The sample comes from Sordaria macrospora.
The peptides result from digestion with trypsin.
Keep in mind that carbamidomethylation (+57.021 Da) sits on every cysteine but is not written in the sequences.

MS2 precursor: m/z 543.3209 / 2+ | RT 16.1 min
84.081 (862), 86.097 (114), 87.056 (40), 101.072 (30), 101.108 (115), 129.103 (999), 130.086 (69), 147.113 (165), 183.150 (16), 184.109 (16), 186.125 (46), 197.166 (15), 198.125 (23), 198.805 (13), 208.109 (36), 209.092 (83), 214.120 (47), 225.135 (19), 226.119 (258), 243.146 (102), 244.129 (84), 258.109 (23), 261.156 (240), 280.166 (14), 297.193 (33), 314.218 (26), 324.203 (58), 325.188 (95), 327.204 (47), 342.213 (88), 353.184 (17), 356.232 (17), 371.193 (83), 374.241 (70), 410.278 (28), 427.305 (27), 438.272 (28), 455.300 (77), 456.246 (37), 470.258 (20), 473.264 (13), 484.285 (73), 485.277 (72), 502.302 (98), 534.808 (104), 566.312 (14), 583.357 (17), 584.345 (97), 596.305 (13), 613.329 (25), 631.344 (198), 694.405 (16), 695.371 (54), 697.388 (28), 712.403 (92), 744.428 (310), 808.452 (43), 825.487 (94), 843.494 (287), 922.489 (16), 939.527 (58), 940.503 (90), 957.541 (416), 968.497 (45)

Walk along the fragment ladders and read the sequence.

Converting the precursor at m/z 543.3209 (2+) to neutral mass gives 1084.627 Da.

The y-ion series, read from the C-terminus, with a start of 19.018 (water plus a proton):
y1 147.113: +128.095 = K
y2 261.156: +114.043 = N
y3 374.241: +113.085 = L/I
y4 502.302: +128.061 = Q
y5 631.344: +129.042 = E
y6 744.428: +113.084 = L/I
y7 843.494: +99.066 = V
y8 957.541: +114.047 = N
Delta mass, final y ion to intact peptide (MH+): 128.09 = K

Here is the b series, read from the N-terminus and starting from a proton (1.007):
b2 243.146: +242.139 = a gap that could be E + L/I, or K + N
b3 342.213: +99.067 = V
b4 455.300: +113.087 = L/I
b5 584.345: +129.045 = E
b6 712.403: +128.058 = Q
b7 825.487: +113.084 = L/I
b8 939.527: +114.040 = N
The gap from the last b ion to the whole peptide (MH+, less water) is 128.10, which corresponds to K

Matched peptide: KNVLEQLNK. Calculated mass: 1084.624 Da. Note that the steps do not separate L from I.

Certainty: very strong, 99%
Fragment annotation: y1 (147.113) | y2 (261.156) | y3 (374.241) | y4 (502.302) | y5 (631.344) | y6 (744.428) | y7 (843.494) | y8 (957.541) | b2 (243.146) | b3 (342.213) | b4 (455.300) | b5 (584.345) | b6 (712.403) | b7 (825.487) | b8 (939.527) | y1-H2O (129.103) | y1-NH3 (130.086) | y2-NH3 (244.129) | y3-H2O (356.232) | y4-NH3 (485.277) | y5-H2O (613.329) | b2-H2O (225.135) | b2-NH3 (226.119) | b3-H2O (324.203) | b3-NH3 (325.188) | b4-NH3 (438.272) | b6-NH3 (695.371) | b7-NH3 (808.452) | a1 (101.108) | a3 (314.218) | a4 (427.305) | prec-NH3(2+) (534.808) | NV-CO internal (186.125) | NV internal (214.120) | EQ internal (258.109) | NVL internal (327.204) | LEQ-H2O internal (353.184) | LEQ internal (371.193) | NVLE internal (456.246) | K-NH3 immonium (84.081) | L/I immonium (86.097) | N immonium (87.056) | Q immonium (101.072)